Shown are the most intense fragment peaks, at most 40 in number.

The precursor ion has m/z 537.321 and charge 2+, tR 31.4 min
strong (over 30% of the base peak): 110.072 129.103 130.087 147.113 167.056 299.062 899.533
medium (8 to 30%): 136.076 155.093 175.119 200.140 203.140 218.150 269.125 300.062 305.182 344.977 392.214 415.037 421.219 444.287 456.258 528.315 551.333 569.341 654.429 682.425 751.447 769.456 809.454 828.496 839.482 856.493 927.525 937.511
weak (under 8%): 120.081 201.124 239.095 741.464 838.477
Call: [+57.0215]-ERILLSSAK (0.55) / E[+57.0215]RILLSSAK (0.25)
Precursor neutral mass: 1072.627 Da
What each peak is, taking the likeliest candidate: 129.103 y1-18, 147.113 y1, 130.087 y1-17, 899.533 a8, 218.150 y2, 569.341 b4, 856.493 b7, 392.214 y4, 828.496 a7, 305.182 y3, 682.425 b5, 551.333 b4-18, 528.315 precursor-18(2+), 769.456 b6, 927.525 b8, 654.429 a5, 444.287 y8(2+), 751.447 b6-18, 200.140 y2-18, 456.258 b3, 838.477 b7-18, 201.124 y2-17, 741.464 a6

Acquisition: Species of origin: Equus caballus. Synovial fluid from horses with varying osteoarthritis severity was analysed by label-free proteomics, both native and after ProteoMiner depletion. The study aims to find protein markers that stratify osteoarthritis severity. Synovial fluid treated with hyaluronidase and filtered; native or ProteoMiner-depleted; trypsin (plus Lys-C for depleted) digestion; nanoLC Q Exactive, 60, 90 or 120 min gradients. Sample details: material: synovial fluid; extract: ProteoMiner depleted. The peptides come from proteins digested with trypsin. Mass spectrometer used: Q Exactive.